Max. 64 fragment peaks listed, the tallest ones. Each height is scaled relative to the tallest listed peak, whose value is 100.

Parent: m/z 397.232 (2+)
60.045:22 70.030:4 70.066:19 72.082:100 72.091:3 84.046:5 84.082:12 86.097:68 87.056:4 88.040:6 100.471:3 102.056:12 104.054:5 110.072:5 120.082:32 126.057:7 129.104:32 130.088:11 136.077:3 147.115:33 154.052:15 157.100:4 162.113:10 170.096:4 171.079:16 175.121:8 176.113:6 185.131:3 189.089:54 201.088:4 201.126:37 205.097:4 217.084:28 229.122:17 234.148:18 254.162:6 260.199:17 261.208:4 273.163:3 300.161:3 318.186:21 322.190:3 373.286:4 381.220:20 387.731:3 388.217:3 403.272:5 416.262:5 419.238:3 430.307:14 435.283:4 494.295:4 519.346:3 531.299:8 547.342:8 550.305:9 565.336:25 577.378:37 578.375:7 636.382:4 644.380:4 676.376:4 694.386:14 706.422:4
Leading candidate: VEAIFSK (99%)
Formula: C37H60N8O11 | Theoretical neutral mass: 792.4382 Da | Backbone bonds with an ion: 6 of 6 | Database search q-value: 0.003 | Specificity: one end was not made by the enzyme | Residues the ladder does not order: none
Ion assignments:
- 147.12: y1
- 234.15: y2
- 381.22: y3
- 565.34: y5
- 694.39: y6
- 229.12: b2
- 300.16: b3
- 129.10: y1-H2O
- 130.09: y1-NH3
- 676.38: y6-H2O
- 201.13: a2
- 185.13: int AI
- 201.09: int EA
- 60.05: imm(S)
- 72.08: imm(V)
- 84.05: imm(E-H2O)
- 84.08: imm(K-NH3)
- 86.10: imm(L/I)
- 102.06: imm(E)
- 120.08: imm(F)

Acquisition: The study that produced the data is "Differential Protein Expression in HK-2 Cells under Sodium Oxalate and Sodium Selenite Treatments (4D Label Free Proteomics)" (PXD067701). The analysed material came from Homo sapiens. The proteins underwent trypsin digestion. The measurements used Q Exactive as the mass spectrometer and HCD for fragmentation.